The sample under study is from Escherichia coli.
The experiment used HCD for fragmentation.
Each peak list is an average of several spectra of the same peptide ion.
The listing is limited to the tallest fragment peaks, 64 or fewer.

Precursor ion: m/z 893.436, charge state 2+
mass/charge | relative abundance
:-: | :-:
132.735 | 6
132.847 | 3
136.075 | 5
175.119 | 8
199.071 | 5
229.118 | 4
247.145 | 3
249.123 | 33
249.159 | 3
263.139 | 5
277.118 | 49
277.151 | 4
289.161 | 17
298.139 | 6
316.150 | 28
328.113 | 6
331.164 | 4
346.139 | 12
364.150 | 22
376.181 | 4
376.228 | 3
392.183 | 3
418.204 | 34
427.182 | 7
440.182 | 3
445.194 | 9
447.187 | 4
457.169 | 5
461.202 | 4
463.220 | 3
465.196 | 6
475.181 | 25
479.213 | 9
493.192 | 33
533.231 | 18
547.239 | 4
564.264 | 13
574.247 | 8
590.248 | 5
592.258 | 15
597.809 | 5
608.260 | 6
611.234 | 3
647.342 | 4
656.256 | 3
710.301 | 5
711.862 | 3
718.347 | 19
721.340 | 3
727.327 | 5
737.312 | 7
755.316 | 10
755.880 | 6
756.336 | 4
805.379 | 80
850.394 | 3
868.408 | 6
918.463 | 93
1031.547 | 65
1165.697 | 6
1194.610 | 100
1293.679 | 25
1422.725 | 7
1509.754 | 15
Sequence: FESEVYILSK[Carbamidomethyl]DEGGR - likely; alternatively FESEVYILSKD[Carbamidomethyl]EGGR - long shot
The site of the modification is ambiguous.
Peaks accounted for (top candidate):
1194.610	y_10
918.463	y_8
805.379	y_7
1031.547	y_9
277.118	b_2
418.204	y_4
493.192	b_4
249.123	a_2
316.150	internal-SEV
1293.679	y_11
475.181	b_4-H2O
364.150	b_3
718.347	y_6
533.231	y_5
289.161	y_3
592.258	b_5
1509.754	y_13
564.264	a_5
346.139	b_3-H2O
445.194	internal-ESEV
479.213	internal-SEVY
574.247	b_5-H2O
175.119	y_1
737.312	b_6-H2O
1422.725	y_12
868.408	b_7
465.196	a_4
298.139	internal-SEV-H2O
597.809	y_10^2
263.139	internal-VY
136.075	Imm-Y
229.118	internal-EV
277.151	internal-YI
647.342	y_11^2
249.159	internal-YI-CO
376.228	internal-VYI
392.183	internal-EVY
850.394	b_7-H2O
711.862	y_12^2